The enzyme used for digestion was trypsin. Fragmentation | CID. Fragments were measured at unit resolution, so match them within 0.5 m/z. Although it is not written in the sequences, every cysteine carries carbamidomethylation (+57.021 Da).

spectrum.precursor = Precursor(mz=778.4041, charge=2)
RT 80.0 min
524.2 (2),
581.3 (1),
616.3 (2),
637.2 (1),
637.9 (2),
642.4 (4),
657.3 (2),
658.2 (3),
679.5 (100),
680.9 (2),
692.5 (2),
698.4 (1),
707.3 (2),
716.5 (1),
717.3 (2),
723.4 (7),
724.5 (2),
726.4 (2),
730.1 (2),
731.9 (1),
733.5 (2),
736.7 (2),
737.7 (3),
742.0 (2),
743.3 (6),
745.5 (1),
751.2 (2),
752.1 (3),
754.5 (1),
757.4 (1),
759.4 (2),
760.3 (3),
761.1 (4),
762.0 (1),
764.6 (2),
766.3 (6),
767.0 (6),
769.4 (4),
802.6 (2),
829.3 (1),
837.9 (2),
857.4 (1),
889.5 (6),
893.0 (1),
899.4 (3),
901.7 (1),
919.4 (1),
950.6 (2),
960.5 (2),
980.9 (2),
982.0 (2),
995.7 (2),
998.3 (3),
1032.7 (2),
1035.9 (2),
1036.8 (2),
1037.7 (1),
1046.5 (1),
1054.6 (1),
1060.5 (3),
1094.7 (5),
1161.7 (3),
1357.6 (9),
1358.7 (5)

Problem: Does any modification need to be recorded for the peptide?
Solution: The answer is no.

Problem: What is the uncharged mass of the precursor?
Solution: It is 1554.794 Da, since (m/z − 1.00728) × 2 gives that value.

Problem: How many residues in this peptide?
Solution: Length: 13 residues.

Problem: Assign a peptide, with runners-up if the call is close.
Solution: VVPVYVFDLDFDK [almost certain, 99%]

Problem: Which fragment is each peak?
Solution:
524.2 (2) [unknown],
581.3 (1) [unknown],
616.3 (2) [unknown],
637.2 (1) [unknown],
637.9 (2) [unknown],
642.4 (4) [unknown],
657.3 (2) [unknown],
658.2 (3) [unknown],
679.5 (100) [y11^2],
680.9 (2) [unknown],
692.5 (2) [unknown],
698.4 (1) [unknown],
707.3 (2) [unknown],
716.5 (1) [unknown],
717.3 (2) [unknown],
723.4 (7) [unknown],
724.5 (2) [unknown],
726.4 (2) [unknown],
730.1 (2) [unknown],
731.9 (1) [unknown],
733.5 (2) [unknown],
736.7 (2) [unknown],
737.7 (3) [unknown],
742.0 (2) [unknown],
743.3 (6) [unknown],
745.5 (1) [unknown],
751.2 (2) [unknown],
752.1 (3) [unknown],
754.5 (1) [unknown],
757.4 (1) [unknown],
759.4 (2) [unknown],
760.3 (3) [unknown],
761.1 (4) [unknown],
762.0 (1) [unknown],
764.6 (2) [unknown],
766.3 (6) [unknown],
767.0 (6) [unknown],
769.4 (4) [parent-H2O^2],
802.6 (2) [unknown],
829.3 (1) [unknown],
837.9 (2) [unknown],
857.4 (1) [unknown],
889.5 (6) [unknown],
893.0 (1) [unknown],
899.4 (3) [y7],
901.7 (1) [unknown],
919.4 (1) [unknown],
950.6 (2) [unknown],
960.5 (2) [unknown],
980.9 (2) [unknown],
982.0 (2) [unknown],
995.7 (2) [unknown],
998.3 (3) [y8],
1032.7 (2) [unknown],
1035.9 (2) [unknown],
1036.8 (2) [unknown],
1037.7 (1) [unknown],
1046.5 (1) [unknown],
1054.6 (1) [unknown],
1060.5 (3) [unknown],
1094.7 (5) [unknown],
1161.7 (3) [y9],
1357.6 (9) [y11],
1358.7 (5) [y11 isotope]

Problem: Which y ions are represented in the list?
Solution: y7, y8, y9 and y11.

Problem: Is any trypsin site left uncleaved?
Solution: None.